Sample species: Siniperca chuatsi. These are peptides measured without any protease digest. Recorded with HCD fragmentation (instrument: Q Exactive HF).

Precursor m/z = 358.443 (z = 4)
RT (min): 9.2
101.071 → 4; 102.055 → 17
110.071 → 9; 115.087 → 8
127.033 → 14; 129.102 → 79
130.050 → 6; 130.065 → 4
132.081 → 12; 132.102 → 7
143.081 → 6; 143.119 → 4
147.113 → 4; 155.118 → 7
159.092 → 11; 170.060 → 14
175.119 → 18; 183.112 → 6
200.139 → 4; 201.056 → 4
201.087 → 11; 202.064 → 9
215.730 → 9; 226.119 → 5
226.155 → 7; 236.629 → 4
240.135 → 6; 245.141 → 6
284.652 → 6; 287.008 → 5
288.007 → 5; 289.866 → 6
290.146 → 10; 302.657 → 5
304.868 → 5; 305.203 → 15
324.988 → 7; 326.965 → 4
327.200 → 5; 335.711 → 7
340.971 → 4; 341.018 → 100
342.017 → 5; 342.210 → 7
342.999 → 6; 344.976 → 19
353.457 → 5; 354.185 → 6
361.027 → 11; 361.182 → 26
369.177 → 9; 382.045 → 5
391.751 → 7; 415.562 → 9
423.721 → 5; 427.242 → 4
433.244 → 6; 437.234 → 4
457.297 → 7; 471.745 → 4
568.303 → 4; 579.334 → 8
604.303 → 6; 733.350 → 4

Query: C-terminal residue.
That is arginine (R).

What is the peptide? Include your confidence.
WRKNIEDKADR - secure, 99%

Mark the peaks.
102.055 is imm E, 159.092 is imm W, 175.119 is y1, 236.629 is y4-NH3++, 245.141 is y4++, 284.652 is b4-NH3++, 290.146 is y2, 302.657 is y5++, 354.185 is parent-NH3++++, 361.182 is y3, 415.562 is y10+++, 423.721 is y7++, 471.745 is b7++, 568.303 is b4-NH3, 604.303 is y5, 733.350 is y6

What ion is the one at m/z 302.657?
m/z 302.657: y5++, the last 5 residues (DKADR), charge 2+.